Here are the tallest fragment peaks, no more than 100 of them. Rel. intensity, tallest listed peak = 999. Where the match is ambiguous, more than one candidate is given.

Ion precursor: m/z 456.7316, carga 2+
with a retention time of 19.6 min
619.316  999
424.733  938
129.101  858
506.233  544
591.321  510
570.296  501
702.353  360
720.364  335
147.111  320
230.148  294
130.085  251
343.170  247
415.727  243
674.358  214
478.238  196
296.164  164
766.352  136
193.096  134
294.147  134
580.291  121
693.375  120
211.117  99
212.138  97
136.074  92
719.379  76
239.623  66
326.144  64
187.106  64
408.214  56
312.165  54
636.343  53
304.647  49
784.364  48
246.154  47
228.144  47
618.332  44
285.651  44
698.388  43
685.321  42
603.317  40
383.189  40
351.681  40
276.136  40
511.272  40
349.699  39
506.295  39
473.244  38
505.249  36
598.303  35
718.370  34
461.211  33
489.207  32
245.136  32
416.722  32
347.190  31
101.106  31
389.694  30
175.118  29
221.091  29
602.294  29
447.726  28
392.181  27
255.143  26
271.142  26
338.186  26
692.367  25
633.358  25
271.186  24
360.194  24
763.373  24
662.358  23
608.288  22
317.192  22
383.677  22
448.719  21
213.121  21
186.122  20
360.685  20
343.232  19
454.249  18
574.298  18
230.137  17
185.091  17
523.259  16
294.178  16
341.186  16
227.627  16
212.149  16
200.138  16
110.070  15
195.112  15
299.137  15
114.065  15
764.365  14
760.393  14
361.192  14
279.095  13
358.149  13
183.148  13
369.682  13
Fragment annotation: 147.111 is y_1; 294.147 is y_2; 570.296 is y_4; 285.651 is y_4^2+; 685.321 is y_5; 228.144 is b_2; 343.170 is b_3; 506.233 is b_4; 619.316 is b_5; 766.352 is b_6; 383.677 is b_6^2+; 129.101 is y_1-H2O; 130.085 is y_1-NH3; 230.148 is y_2-CH4SO; 276.136 is y_2-H2O; 343.232 is y_3-CH4SO; 506.295 is y_4-CH4SO; 211.117 is b_2-NH3; 326.144 is b_3-NH3; 489.207 is b_4-NH3; 602.294 is b_5-NH3; 702.353 is b_6-CH4SO; 478.238 is a_4; 591.321 is a_5; 424.733 is parent-CH4SO^2+; 447.726 is parent-H2O^2+; 392.181 is internal DYL; 101.106 is K immonium; 136.074 is Y immonium
What it could be:
#1 ARDYLM(ox)K	0.95
Modifications: oxidation on M6
Matched intensity: 68%
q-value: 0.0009
Protein: Acyl-(Acyl-carrier-protein) desaturase (Fjoh_0968, A5FLC3)
Position in protein: 295-301
Taxon: Flavobacterium johnsoniae
Observed mass: 911.449 Da
Order not shown by the fragments: A1-R2

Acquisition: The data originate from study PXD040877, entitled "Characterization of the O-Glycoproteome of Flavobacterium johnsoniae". Source species: Flavobacterium johnsoniae UW101. Sample details: strain: UW101; material: soluble fraction; extract: SDS-PAGE gel bands, trypsin digest. The proteins had been digested by trypsin. The instrument used was Orbitrap Fusion Lumos.